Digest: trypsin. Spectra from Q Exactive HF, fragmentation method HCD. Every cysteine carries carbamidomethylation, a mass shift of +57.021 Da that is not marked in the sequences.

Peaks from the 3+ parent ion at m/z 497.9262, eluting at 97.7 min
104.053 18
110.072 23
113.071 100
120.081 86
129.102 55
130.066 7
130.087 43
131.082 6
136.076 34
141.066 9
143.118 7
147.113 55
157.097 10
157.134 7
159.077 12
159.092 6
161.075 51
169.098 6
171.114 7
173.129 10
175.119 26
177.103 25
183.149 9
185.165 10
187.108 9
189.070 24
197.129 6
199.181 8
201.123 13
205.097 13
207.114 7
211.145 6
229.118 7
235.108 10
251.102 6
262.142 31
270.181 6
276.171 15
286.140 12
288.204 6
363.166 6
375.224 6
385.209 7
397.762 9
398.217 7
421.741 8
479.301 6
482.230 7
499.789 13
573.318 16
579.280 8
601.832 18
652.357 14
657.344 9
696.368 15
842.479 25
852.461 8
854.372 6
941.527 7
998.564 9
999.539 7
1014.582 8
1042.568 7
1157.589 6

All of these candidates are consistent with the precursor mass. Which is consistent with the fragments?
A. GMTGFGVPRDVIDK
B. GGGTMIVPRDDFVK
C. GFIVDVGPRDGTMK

Final answer: A, GMTGFGVPRDVIDK.

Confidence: confident
Explained peaks: {"120.081": "imm. F", "129.102": "y1-H2O", "147.113": "y1", "161.075": "a2", "130.087": "y1-NH3", "262.142": "y2", "177.103": "GF-CO internal", "842.479": "y7", "189.070": "b2", "601.832": "y11++", "104.053": "imm. M", "573.318": "y10++", "696.368": "PRDVID internal", "652.357": "y12++", "205.097": "GF internal", "201.123": "ID-CO internal", "499.789": "y9++", "159.077": "TG internal", "157.097": "GV internal", "998.564": "y9", "141.066": "TG-H2O internal", "421.741": "y7++", "229.118": "ID internal", "941.527": "y8", "131.082": "TG-CO internal", "375.224": "y3", "363.166": "TGFG internal", "197.129": "VP internal"}